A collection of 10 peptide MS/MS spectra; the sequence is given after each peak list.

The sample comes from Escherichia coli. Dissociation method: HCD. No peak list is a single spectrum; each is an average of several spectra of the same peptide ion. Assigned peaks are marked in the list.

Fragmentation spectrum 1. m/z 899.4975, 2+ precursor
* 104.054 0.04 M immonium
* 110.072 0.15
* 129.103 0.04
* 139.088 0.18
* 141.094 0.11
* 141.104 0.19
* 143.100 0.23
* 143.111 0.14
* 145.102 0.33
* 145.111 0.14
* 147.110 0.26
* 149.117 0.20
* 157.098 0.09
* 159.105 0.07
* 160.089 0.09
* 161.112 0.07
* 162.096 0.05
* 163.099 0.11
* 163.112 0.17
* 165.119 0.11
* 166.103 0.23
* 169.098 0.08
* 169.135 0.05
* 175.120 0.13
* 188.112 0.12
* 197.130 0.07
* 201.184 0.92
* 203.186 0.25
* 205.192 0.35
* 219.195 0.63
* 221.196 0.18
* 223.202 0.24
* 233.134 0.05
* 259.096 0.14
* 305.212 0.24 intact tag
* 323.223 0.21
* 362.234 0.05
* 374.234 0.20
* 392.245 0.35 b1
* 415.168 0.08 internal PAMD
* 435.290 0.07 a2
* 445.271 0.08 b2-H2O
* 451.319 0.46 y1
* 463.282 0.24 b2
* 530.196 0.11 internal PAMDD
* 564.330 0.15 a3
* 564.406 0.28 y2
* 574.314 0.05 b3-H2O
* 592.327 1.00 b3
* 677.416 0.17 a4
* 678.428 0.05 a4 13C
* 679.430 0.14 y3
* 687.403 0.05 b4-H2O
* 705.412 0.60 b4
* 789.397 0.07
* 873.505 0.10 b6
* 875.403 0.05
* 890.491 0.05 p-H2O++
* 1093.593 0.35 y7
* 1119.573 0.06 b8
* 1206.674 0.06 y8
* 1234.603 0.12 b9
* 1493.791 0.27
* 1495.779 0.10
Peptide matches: {"[iTRAQ8plex]-SAELPAMDDLK[iTRAQ8plex]": 0.99}
Formula: C64[13C]14H132N18[15N]2O25S | Explained intensity: 41% | Protein: Universal stress protein F (uspF, P37903) | Location: 55-65 | Residues whose order the peaks leave open: P5-A6, M7-D8

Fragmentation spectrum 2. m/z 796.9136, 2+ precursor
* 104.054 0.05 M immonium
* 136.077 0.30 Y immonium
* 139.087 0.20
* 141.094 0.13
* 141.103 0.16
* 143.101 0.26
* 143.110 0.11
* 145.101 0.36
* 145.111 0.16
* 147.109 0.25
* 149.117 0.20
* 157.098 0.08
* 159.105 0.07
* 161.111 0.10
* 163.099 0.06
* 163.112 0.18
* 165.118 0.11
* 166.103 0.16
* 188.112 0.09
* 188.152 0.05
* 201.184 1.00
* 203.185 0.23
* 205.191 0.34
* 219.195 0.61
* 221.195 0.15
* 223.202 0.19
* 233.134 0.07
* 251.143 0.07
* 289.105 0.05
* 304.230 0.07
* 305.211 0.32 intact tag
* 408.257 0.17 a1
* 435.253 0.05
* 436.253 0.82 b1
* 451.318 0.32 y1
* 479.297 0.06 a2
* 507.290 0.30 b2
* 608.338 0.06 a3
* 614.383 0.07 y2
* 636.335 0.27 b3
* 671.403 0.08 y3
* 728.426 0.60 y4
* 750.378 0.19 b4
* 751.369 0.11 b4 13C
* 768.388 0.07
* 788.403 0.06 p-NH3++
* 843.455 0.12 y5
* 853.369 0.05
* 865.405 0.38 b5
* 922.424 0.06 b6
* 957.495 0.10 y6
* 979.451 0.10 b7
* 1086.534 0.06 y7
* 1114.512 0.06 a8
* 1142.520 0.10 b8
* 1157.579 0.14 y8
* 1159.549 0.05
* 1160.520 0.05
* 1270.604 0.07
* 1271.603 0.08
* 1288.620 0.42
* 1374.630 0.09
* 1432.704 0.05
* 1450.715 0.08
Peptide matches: {"[iTRAQ8plex]-MAENN[Deamidated]GGYK[iTRAQ8plex]": 0.99}
Formula: C54[13C]14H109N17[15N]2O22S | Explained intensity: 43% | Protein: Fructose-bisphosphate aldolase class 1 (fbaB, P0A991) | Location: 240-248 | Residues whose order the peaks leave open: none

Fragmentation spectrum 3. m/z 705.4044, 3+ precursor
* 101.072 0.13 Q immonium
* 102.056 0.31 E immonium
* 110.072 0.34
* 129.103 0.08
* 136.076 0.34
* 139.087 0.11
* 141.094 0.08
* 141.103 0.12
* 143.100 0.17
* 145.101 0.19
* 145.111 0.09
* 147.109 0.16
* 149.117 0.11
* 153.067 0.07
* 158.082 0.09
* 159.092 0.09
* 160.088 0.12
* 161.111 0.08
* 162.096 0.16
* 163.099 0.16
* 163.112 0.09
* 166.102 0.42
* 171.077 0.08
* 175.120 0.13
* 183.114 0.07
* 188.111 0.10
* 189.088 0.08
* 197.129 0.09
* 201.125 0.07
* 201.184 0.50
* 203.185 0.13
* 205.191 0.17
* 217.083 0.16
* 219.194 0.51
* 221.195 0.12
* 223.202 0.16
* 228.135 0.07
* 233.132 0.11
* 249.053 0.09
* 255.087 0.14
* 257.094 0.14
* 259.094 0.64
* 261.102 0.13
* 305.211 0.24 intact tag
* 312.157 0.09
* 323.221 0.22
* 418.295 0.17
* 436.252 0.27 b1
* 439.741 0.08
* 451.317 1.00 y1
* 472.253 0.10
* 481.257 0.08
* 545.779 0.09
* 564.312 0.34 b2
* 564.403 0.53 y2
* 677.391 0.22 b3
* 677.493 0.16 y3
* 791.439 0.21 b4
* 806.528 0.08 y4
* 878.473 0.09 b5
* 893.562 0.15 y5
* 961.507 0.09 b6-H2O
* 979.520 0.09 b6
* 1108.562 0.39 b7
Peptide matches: {"[iTRAQ8plex]-MQLNSTEISELIK[iTRAQ8plex]": 0.99}
Formula: C78[13C]14H160N22[15N]2O29S | Explained intensity: 36% | Protein: ATP synthase subunit alpha (atpA, P0ABB0) | Location: 1-13 | Residues whose order the peaks leave open: none

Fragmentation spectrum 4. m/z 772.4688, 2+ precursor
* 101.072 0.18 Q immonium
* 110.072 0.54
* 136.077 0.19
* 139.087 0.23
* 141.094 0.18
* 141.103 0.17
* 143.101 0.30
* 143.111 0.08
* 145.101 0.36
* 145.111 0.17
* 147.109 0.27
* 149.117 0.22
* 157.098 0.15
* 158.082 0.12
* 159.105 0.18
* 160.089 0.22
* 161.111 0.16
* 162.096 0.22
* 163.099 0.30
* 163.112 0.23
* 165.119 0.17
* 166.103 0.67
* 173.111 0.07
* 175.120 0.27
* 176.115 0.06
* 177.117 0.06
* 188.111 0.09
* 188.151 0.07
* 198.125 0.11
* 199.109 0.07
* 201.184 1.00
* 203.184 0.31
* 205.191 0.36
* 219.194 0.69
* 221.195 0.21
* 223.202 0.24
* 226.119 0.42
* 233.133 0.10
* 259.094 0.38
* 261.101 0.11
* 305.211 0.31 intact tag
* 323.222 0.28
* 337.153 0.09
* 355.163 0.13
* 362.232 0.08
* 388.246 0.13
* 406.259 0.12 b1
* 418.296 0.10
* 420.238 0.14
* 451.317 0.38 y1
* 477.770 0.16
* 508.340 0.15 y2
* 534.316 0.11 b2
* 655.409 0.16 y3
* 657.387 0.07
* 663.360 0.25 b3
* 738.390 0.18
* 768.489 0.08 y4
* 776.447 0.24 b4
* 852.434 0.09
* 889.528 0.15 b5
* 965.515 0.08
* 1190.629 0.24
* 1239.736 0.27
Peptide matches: {"[iTRAQ8plex]-TQELLFGK[iTRAQ8plex]": 0.90}
Formula: C57[13C]14H118N16[15N]2O19 | Explained intensity: 15% | Protein: Aspartate aminotransferase (aspC, P00509) | Location: 78-85 | Residues whose order the peaks leave open: none

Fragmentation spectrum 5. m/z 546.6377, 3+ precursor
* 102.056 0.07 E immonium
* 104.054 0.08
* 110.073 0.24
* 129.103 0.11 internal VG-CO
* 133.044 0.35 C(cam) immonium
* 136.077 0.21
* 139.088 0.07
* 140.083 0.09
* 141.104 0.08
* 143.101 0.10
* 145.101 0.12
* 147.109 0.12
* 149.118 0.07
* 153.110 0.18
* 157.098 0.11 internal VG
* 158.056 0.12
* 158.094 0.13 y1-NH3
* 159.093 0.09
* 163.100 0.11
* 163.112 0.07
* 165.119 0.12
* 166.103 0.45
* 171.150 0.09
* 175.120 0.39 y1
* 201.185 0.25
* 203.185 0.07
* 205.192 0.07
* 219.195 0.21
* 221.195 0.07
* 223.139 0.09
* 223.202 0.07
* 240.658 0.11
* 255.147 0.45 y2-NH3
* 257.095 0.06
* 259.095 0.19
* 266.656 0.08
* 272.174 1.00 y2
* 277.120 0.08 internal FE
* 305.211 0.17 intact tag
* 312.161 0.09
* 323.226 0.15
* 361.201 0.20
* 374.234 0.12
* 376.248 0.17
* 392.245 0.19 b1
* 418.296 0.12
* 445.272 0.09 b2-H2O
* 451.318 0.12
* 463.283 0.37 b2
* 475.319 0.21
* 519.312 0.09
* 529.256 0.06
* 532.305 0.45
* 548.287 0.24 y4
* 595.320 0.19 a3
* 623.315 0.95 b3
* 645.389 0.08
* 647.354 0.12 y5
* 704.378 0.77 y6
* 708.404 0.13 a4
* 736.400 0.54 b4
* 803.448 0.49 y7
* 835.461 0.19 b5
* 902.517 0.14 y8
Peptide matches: {"[iTRAQ8plex]-SAC[Carbamidomethyl]IVVGVFEPR": 0.99}
Formula: C66[13C]7H120N19[15N]O20S | Explained intensity: 57% | Protein: Cytosol aminopeptidase (pepA, P68767) | Location: 15-26 | Residues whose order the peaks leave open: F9-E10

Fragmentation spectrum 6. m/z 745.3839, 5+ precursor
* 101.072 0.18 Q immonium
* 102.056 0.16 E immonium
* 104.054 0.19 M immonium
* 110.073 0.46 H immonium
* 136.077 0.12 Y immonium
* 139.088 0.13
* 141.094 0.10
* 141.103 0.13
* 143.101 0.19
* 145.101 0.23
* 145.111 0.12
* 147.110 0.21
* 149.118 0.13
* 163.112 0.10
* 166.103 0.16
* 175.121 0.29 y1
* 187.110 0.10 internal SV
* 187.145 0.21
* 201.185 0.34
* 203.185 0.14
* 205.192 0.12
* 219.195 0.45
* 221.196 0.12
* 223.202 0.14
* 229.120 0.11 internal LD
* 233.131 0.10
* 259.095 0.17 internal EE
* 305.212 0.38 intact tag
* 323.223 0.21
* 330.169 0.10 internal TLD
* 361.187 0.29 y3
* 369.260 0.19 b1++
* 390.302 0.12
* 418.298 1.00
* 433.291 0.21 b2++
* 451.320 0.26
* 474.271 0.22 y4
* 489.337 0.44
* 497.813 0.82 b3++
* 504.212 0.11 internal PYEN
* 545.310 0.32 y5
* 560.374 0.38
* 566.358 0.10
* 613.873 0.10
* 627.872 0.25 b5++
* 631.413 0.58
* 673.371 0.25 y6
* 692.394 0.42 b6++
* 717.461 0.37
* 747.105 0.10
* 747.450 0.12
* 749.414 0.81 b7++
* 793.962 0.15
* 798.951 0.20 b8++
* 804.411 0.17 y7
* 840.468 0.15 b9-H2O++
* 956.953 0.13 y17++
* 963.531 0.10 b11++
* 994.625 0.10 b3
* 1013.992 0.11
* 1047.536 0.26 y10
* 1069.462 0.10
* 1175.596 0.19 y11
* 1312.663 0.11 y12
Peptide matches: {"[iTRAQ8plex]-K[iTRAQ8plex]QEPYENVTLDVEEQHQGSVMQALGER": 0.99}
Formula: C145[13C]14H256N44[15N]2O54S | Explained intensity: 51% | Protein: Large ribosomal subunit assembly factor BipA (bipA, P0DTT0) | Location: 396-422 | Residues whose order the peaks leave open: P4-Y5, T9-L10, V12-Q15, G18-V20, G25-E26

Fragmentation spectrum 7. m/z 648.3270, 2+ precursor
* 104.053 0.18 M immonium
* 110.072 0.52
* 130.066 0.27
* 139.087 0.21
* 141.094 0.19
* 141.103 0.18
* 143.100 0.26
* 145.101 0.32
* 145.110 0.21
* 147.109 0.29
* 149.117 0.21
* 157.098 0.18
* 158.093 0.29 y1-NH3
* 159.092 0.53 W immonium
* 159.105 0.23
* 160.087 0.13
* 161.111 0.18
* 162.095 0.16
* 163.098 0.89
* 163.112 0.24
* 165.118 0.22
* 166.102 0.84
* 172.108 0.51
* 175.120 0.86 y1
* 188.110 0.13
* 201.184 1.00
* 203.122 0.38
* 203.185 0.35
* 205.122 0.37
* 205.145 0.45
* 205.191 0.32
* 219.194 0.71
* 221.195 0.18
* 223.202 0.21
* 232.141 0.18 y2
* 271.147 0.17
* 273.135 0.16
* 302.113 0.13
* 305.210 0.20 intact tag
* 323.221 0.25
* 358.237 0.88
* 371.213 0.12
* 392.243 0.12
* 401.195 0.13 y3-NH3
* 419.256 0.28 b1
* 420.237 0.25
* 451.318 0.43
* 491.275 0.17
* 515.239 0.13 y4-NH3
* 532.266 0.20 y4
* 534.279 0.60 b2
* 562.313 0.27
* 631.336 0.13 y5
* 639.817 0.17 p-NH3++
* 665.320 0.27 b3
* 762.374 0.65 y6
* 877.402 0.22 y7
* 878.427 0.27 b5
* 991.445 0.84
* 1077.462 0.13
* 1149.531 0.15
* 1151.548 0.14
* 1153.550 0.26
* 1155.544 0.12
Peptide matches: {"[iTRAQ8plex]-NDMVNWGR": 0.99}
Formula: C48[13C]7H86N17[15N]O16S | Explained intensity: 26% | Protein: NADH-quinone oxidoreductase subunit B (nuoB, P0AFC7) | Location: 43-50 | Residues whose order the peaks leave open: none

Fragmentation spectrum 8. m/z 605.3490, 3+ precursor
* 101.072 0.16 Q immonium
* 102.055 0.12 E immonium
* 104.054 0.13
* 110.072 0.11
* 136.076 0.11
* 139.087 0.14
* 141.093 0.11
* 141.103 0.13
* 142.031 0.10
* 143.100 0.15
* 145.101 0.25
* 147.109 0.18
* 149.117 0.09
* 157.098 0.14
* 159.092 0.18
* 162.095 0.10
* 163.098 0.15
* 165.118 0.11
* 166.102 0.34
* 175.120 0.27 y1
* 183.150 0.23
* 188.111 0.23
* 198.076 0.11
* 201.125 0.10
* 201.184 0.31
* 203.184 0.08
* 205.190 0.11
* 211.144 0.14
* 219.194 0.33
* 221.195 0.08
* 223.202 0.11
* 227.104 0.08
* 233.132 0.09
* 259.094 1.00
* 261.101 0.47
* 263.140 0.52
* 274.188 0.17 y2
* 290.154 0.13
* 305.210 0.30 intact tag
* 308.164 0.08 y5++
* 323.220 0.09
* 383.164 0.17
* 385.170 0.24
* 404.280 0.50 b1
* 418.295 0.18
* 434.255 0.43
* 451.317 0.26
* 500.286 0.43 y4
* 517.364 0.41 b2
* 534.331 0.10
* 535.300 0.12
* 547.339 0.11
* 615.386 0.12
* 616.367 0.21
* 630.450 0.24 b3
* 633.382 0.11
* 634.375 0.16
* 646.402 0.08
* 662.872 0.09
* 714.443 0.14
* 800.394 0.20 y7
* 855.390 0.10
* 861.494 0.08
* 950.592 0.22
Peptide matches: {"[iTRAQ8plex]-VILVGN[Deamidated]LGQDPEVR": 0.99}
Formula: C73[13C]7H136N21[15N]O25 | Explained intensity: 23% | Protein: Single-stranded DNA-binding protein (ssb, P0AGE0) | Location: 9-22 | Residues whose order the peaks leave open: V4-L7, G8-Q9, P11-E12

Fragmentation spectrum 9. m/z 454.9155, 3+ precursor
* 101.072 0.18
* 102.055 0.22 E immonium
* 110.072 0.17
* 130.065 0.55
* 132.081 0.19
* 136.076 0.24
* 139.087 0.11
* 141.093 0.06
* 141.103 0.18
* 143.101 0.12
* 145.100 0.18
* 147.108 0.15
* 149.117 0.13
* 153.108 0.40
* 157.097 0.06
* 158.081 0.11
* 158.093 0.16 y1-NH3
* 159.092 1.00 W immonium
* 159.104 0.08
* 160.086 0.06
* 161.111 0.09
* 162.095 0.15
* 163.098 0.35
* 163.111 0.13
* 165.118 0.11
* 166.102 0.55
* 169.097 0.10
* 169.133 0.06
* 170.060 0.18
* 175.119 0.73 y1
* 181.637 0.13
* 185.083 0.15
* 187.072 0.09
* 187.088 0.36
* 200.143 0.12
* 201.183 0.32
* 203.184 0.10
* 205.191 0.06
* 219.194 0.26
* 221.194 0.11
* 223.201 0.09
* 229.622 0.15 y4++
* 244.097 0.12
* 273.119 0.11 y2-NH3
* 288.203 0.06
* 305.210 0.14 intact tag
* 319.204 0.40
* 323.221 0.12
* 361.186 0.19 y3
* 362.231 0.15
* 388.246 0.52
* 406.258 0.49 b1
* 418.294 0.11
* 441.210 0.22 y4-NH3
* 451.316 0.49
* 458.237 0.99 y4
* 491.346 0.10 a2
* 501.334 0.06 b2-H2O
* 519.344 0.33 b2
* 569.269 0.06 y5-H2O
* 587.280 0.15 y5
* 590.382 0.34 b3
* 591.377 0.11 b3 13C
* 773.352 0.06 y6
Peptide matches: {"[iTRAQ8plex]-TIAWEPADR": 0.99}
Formula: C54[13C]7H95N16[15N]O18 | Explained intensity: 40% | Protein: Aminomethyltransferase (gcvT, P27248) | Location: 254-262 | Residues whose order the peaks leave open: A7-D8

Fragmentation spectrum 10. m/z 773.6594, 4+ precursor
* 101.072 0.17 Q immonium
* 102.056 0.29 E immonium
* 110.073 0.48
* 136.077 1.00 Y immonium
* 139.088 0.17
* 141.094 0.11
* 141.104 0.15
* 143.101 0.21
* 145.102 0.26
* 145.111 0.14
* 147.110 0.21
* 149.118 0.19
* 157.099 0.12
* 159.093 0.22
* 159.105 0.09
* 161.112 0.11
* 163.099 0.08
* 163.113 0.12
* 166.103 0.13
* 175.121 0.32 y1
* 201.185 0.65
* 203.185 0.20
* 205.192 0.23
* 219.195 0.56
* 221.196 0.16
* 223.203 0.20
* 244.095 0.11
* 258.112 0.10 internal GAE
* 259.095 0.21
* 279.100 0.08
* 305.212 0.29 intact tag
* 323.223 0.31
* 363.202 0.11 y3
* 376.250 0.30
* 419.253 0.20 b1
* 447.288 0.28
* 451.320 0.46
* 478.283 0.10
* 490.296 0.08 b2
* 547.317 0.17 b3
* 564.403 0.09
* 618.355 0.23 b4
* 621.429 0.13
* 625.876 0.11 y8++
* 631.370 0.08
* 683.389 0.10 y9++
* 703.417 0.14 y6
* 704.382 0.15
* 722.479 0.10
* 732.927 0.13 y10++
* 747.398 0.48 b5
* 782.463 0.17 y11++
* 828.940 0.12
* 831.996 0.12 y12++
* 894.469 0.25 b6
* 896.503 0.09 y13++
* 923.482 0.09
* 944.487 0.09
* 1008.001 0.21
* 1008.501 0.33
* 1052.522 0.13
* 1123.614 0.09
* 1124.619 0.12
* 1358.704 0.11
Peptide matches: {"[iTRAQ8plex]-NAGAEFYDQEVVVDK[iTRAQ8plex]DQLVTSR": 0.99}
Formula: C121[13C]14H215N35[15N]2O45 | Explained intensity: 35% | Protein: Protein/nucleic acid deglycase 2 (yhbO, P45470) | Location: 133-154 | Residues whose order the peaks leave open: Y7-Q9, K15-D16, Q17-V19, T20-S21